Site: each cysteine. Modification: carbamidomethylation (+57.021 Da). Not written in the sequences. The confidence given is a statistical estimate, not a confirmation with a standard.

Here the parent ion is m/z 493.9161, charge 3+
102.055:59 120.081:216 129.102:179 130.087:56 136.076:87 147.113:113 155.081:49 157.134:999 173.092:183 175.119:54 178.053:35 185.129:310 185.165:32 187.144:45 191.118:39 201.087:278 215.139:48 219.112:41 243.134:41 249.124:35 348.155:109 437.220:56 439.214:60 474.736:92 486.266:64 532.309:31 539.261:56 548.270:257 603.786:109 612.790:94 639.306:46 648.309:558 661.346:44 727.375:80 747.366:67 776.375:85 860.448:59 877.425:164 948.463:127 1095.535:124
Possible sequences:
* AIAEFATDEEQKK (confidence 99%)
Elemental formula: C64H102N16O24
Monoisotopic mass: 1478.7253 Da
Mass error: +0.8 ppm
Explained intensity: 86%
Backbone bonds with an ion: 9 of 12
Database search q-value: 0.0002
From protein: NADPH--cytochrome P450 reductase (WBGene00205847, A0A2A6BPH5)
Organism: Pristionchus pacificus
Measured neutral mass: 1478.726 Da
Assigned peaks:
* 102.06 = imm E
* 120.08 = imm F
* 129.10 = y1-H2O
* 130.09 = y1-NH3
* 147.11 = y1
* 155.08 = int AT-H2O
* 157.13 = a2
* 173.09 = int AT
* 185.13 = b2
* 191.12 = int FA-CO
* 201.09 = int AE
* 219.11 = int FA
* 348.16 = int AEF
* 439.21 = y7²⁺
* 474.74 = y8²⁺
* 532.31 = y4
* 539.26 = y9-H2O²⁺
* 548.27 = y9²⁺
* 603.79 = y10-H2O²⁺
* 612.79 = y10²⁺
* 639.31 = y11-H2O²⁺
* 648.31 = y11²⁺
* 661.35 = y5
* 776.38 = y6
* 877.43 = y7
* 948.46 = y8
* 1095.54 = y9

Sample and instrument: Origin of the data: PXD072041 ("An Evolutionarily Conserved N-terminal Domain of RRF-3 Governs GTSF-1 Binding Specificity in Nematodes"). The study covers Caenorhabditis briggsae and Pristionchus pacificus. Conditions of this sample: material: whole animals (gravid adults); genotype: wild type; treatment: IgG control (rabbit IgG); time: adult; extract: immunoprecipitation. Digestion protease: trypsin. The peptide ions were fragmented by HCD; the mass spectrometer was Q Exactive Plus.